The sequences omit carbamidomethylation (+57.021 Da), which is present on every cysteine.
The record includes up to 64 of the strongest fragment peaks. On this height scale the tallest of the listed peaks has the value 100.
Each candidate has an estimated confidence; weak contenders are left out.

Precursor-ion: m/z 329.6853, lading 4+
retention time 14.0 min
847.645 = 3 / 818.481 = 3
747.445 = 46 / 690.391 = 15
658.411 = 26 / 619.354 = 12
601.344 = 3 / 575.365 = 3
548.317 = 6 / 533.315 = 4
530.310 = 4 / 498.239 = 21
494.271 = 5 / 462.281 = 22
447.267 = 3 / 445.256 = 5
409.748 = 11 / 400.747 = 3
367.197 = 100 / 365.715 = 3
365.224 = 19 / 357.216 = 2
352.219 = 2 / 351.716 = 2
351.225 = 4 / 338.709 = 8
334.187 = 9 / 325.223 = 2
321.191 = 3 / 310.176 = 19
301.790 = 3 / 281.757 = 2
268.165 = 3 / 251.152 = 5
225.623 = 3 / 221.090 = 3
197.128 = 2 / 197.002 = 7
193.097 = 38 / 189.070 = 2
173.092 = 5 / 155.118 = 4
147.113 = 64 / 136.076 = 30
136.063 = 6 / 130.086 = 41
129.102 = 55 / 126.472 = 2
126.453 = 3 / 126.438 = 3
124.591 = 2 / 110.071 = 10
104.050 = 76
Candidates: {"KPVHLTAAMGYK": "99%"}
Monoisotopic mass: 1314.7118 Da; Precursor error: +0.2 ppm; Share of listed intensity explained: 85%; Bonds covered: 9 of 11; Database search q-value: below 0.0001; Stretches of unproven order: K1-V3
Interpreted peaks:
  367.197 y(3)
  104.050 immonium M
  147.113 y(1)
  129.102 y(1)-H2O
  747.445 b(7)
  130.086 y(1)-NH3
  193.097 internal GY-CO
  136.076 immonium Y
  462.281 b(4)
  498.239 y(4)
  310.176 y(2)
  365.224 b(7)-H2O^2+
  619.354 internal PVHLTA
  409.748 b(8)^2+
  110.071 immonium H
  334.187 internal PVH
  338.709 b(6)^2+
  548.317 internal PVHLT
  445.256 b(4)-NH3
  251.152 internal HL
  173.092 internal TA
  818.481 b(8)
  575.365 b(5)
  365.715 b(7)-NH3^2+
  447.267 internal PVHL
  221.090 internal GY
  400.747 b(8)-H2O^2+
  325.223 b(3)
  197.128 internal PV
  189.070 internal MG

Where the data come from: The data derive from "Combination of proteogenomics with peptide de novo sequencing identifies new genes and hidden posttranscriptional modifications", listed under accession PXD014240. The biological material was derived from Sordaria macrospora. The sample: strain: R19027 (wild type); genotype: wild type; genome: PRJNA391581; material: mycelium; time: 7 days; medium: BMM liquid medium; method: trypsin digestion, pH 8. The protease here was trypsin.